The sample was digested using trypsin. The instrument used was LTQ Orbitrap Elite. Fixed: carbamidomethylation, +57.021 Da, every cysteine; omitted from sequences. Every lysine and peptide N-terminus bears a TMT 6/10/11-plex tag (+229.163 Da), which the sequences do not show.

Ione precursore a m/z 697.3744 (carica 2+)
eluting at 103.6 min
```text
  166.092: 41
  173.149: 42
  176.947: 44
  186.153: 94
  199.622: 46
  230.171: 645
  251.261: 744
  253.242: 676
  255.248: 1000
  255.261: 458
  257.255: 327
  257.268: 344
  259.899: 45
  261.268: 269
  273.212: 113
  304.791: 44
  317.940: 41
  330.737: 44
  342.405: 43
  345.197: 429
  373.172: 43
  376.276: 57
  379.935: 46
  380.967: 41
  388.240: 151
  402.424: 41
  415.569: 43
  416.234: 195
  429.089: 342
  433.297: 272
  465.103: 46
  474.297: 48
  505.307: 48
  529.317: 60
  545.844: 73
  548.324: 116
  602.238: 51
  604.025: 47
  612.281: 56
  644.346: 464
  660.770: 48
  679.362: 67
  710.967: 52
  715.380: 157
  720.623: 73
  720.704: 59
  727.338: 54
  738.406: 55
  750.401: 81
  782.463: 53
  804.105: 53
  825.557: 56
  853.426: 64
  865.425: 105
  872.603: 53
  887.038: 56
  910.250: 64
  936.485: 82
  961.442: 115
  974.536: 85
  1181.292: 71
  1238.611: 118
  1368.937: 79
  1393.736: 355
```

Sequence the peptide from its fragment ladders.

A precursor at m/z 697.3744 with charge 2+ means a neutral mass of 1392.734 Da.

In the y series, reading runs from the C-terminus and begins at water plus a proton (19.018):
y1 376.276: +357.258 = K(+229.16)
y2 433.297: +57.021 = G
y3 548.324: +115.027 = possibly D
y4 679.362: +131.038 = M
y5 750.401: +71.039 = A
y6 865.425: +115.024 = D
From the end of the y ladder to the whole peptide (MH+): 528.32 = a gap that may be L/I + W, after taking off the terminal +229.16 (this step gives no order)

Reading the b ions from the N-terminus, with a proton (1.007) as the start:
b1 345.197: +344.190 = D with the terminal +229.16
b2 416.234: +71.037 = A
b3 529.317: +113.083 = L/I
b4 644.346: +115.029 = D
b5 715.380: +71.034 = A
b7 961.442: +246.062 = a gap that may be D + M (this step gives no order)
What is left from the last b ion to MH+ less water: 414.29 = a gap that may be G + K(+229.16) (this step gives no order)

Putting the steps together: DALDAM<115.027>GK. This is not a full sequence. L stands for leucine or isoleucine, which have the same mass.

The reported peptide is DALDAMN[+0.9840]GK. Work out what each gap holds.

- N[+0.9840]: calculated 115.027, observed 115.027
The peptide's calculated mass is 1392.732 Da.

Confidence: 99%
Marked peaks: [(230.171, "tag ion"), (345.197, "b1"), (376.276, "y1"), (388.240, "a2"), (416.234, "b2"), (433.297, "y2"), (529.317, "b3"), (548.324, "y3"), (644.346, "b4"), (679.362, "y4"), (715.380, "b5"), (750.401, "y5"), (865.425, "y6"), (961.442, "b7"), (1393.736, "p")]